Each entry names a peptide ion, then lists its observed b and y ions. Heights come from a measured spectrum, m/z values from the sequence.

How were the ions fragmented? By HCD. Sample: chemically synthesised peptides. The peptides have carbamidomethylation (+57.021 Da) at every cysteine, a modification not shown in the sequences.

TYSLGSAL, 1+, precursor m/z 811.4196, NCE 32
132.102 48 y(1)+
203.139 242 y(2)+
265.118 999 b(2)+
290.171 97 y(3)+
347.193 145 y(4)+
352.150 983 b(3)+
460.277 193 y(5)+
465.234 32 b(4)+
522.256 81 b(5)+
547.309 113 y(6)+
609.288 48 b(6)+
680.325 48 b(7)+

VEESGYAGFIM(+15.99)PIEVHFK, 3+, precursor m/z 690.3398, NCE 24
147.113 30 y(1)+
229.118 879 b(2)+
294.181 70 y(2)+
358.161 170 b(3)+
431.240 110 y(3)+
435.248 200 y(7)++
445.193 50 b(4)+
502.214 20 b(5)+
508.765 200 y(8)++
530.309 90 y(4)+
565.307 90 y(9)++
638.842 30 y(10)++
659.351 120 y(5)+
665.278 60 b(6)+
667.352 210 y(11)++
702.871 240 y(12)++
736.315 50 b(7)+
772.435 30 y(6)+
784.403 100 y(13)++
793.336 90 b(8)+
812.913 200 y(14)++
856.429 290 y(15)++
869.488 999 y(7)+
920.951 599 y(16)++
940.405 190 b(9)+
985.472 150 y(17)++
1016.523 300 y(8)+
1053.489 90 b(10)+
1129.607 110 y(9)+
1200.524 30 b(11)+
1276.676 20 y(10)+
1333.697 70 y(11)+
1404.734 30 y(12)+

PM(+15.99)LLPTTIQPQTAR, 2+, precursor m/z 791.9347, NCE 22
175.119 10 y(1)+
245.095 110 b(2)+
358.180 200 b(3)+
471.264 729 b(4)+
556.807 10 y(10)++
568.316 10 b(5)+
572.315 120 y(5)+
669.364 20 b(6)+
700.374 80 y(6)+
743.408 10 y(13)++
770.412 30 b(7)+
813.458 40 y(7)+
883.496 40 b(8)+
914.505 30 y(8)+
1011.554 70 b(9)+
1015.553 20 y(9)+
1112.606 999 y(10)+
1225.690 70 y(11)+
1338.774 80 y(12)+

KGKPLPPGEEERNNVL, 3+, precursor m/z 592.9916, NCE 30
132.102 180 y(1)+
186.124 30 b(2)+
231.170 30 y(2)+
311.208 300 b(6)++
314.219 80 b(3)+
359.734 90 b(7)++
388.245 40 b(8)++
411.271 30 b(4)+
452.766 60 b(9)++
517.287 40 b(10)++
524.355 230 b(5)+
578.783 50 y(10)++
615.357 30 y(5)+
621.408 40 b(6)+
627.310 340 y(11)++
716.881 50 b(13)++
744.400 50 y(6)+
773.902 999 b(14)++
775.482 10 b(8)+
823.436 320 b(15)++
824.936 50 y(15)++
873.442 60 y(7)+
904.525 10 b(9)+
1002.485 20 y(8)+
1059.506 80 y(9)+
1156.559 130 y(10)+
1253.612 20 y(11)+

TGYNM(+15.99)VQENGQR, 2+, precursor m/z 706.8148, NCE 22
159.076 19 b(2)+
175.119 154 y(1)+
303.178 58 y(2)+
322.140 115 b(3)+
360.199 250 y(3)+
436.183 154 b(4)+
474.242 346 y(4)+
489.227 38 y(8)++
546.249 423 y(9)++
583.218 211 b(5)+
603.284 519 y(5)+
627.780 461 y(10)++
656.291 115 y(11)++
682.286 327 b(6)+
731.343 999 y(6)+
810.345 173 b(7)+
830.411 480 y(7)+
939.388 115 b(8)+
977.447 211 y(8)+
1053.431 77 b(9)+
1091.490 250 y(9)+
1238.511 58 b(11)+